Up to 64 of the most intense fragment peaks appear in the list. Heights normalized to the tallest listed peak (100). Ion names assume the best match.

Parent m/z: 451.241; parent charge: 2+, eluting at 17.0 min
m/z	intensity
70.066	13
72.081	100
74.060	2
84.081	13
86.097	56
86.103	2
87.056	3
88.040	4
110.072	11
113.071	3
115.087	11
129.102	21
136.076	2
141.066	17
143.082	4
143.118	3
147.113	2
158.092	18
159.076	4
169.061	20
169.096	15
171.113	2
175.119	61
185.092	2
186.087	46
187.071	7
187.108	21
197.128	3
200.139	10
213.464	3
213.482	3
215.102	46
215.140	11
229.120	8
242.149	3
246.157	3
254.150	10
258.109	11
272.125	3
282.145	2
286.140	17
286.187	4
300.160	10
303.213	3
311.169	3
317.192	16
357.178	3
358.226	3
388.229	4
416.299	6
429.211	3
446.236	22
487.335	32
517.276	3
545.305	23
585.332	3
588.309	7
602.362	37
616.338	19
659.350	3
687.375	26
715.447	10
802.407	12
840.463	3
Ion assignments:
m/z 175.12: y_1 +R
m/z 246.16: y_2 +A
m/z 317.19: y_3 +A
m/z 446.24: y_4 +E
m/z 545.31: y_5 +V
m/z 616.34: y_6 +A
m/z 687.38: y_7 +A
m/z 802.41: y_8 +D
m/z 215.10: b_2 +VD
m/z 286.14: b_3 +A
m/z 357.18: b_4 +A
m/z 158.09: y_1-NH3
m/z 429.21: y_4-NH3
m/z 300.16: y_6-NH3 2+
m/z 187.11: a_2
m/z 115.09: int(AA-CO)
m/z 143.08: int(AA)
m/z 143.12: int(AV-CO)
m/z 159.08: int(DA-CO)
m/z 171.11: int(AV)
m/z 187.07: int(DA)
m/z 229.12: int(VE)
m/z 242.15: int(AAV)
m/z 258.11: int(DAA)
m/z 272.13: int(EAA)
m/z 72.08: imm. V
m/z 88.04: imm. D
Putative peptide: VDAAVEAAR (0.99)
Modifications: none; Elemental formula: C37H64N12O14; Share of listed intensity explained: 54%; Bonds covered: 8 of 8; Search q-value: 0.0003; Protein match: Efflux pump membrane transporter (SAMN04488557_1866, A0A1I7NER9); Measured neutral mass: 900.467 Da

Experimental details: Organism: Hyphomicrobium sp. MC8b. Conditions of this sample: strain: MC8b; material: cells; medium: mineral minimal medium; time: exponential phase; genome: PRJEB40967. The protease here was trypsin. MS instrument: Q Exactive HF.